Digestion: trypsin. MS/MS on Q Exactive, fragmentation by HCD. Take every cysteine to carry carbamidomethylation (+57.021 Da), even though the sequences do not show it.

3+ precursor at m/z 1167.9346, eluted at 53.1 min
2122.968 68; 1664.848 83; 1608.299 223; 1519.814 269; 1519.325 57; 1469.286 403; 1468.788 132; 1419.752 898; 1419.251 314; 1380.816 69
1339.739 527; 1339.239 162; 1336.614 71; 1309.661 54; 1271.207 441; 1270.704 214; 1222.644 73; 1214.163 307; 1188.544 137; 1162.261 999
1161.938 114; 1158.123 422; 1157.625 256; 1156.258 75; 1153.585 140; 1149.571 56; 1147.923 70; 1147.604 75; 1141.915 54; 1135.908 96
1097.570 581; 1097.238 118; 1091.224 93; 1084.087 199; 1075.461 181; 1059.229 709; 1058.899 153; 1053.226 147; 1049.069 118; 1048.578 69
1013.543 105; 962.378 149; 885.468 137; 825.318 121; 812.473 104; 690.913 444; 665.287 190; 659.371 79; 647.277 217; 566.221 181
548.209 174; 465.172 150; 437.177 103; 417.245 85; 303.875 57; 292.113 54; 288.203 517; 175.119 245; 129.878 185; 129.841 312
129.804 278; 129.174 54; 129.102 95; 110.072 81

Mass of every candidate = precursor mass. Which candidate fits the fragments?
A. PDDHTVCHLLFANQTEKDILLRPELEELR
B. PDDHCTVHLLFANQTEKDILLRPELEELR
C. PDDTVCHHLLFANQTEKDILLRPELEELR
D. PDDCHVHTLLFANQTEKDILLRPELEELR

A. The b and y ion matches total 23 for A, 20 for B, 18 for C and 16 for D.

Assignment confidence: 0.99
Annotated peaks: 175.119 (y_1); 288.203 (y_2); 417.245 (y_3); 659.371 (y_5); 885.468 (y_7); 1380.816 (y_11); 690.913 (y_11^2+); 812.473 (y_13^2+); 1048.578 (y_17^2+); 1084.087 (y_18^2+); 1157.625 (y_19^2+); 1214.163 (y_20^2+); 1270.704 (y_21^2+); 1339.239 (y_22^2+); 1419.251 (y_23^2+); 1468.788 (y_24^2+); 1058.899 (y_26^3+); 1097.238 (y_27^3+); 465.172 (b_4); 566.221 (b_5); 665.287 (b_6); 825.318 (b_7); 962.378 (b_8); 1075.461 (b_9); 1188.544 (b_10); 548.209 (b_5-H2O); 647.277 (b_6-H2O); 437.177 (a_4); 1162.261 (parent-NH3^3+); 110.072 (H immonium); 1158.123 (y_19^2+ M+1); 1271.207 (y_21^2+ M+1); 1419.752 (y_23^2+ M+1); 1469.286 (y_24^2+ M+1)